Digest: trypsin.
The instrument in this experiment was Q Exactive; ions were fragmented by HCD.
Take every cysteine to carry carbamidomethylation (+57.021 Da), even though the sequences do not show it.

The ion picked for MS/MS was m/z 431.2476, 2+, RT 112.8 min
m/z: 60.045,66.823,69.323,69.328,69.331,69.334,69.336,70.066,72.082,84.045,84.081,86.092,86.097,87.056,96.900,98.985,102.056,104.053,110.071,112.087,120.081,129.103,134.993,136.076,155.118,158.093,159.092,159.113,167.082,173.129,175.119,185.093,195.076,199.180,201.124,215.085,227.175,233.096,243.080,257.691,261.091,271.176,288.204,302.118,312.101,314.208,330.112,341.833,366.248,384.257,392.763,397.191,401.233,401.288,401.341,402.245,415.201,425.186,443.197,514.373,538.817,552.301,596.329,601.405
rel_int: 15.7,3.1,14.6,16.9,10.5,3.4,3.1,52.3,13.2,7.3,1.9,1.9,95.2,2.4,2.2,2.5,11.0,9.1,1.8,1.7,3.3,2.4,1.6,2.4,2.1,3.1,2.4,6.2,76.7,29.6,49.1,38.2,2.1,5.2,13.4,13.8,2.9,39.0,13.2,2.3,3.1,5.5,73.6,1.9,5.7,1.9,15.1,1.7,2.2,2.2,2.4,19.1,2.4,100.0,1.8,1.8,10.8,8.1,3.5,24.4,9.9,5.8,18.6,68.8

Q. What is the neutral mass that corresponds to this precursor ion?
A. 860.481 Da; that is (m/z − 1.00728) times 2.

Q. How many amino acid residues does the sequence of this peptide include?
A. Length: 7 residues.

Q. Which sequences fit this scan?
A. (+42.01)-M(+15.99)ASILLR
P(correct): 0.98

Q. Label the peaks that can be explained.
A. {"y1": 175.12, "y2": 288.20, "y3": 401.29, "y4": 514.37, "y4++": 257.69, "y5": 601.41, "b2": 261.09, "y1-NH3": 158.09, "y2-NH3": 271.18, "y3-NH3": 384.26, "b2-H2O": 243.08, "b3-H2O": 330.11, "b4-H2O": 443.20, "a2": 233.10, "int(SI-CO)": 173.13, "int(IL-CO)": 199.18, "int(SI)": 201.12, "int(IL)": 227.18, "int(SIL)": 314.21, "imm. S": 60.05, "imm. L/I": 86.10, "imm. M": 104.05, "imm. R-NH3": 112.09}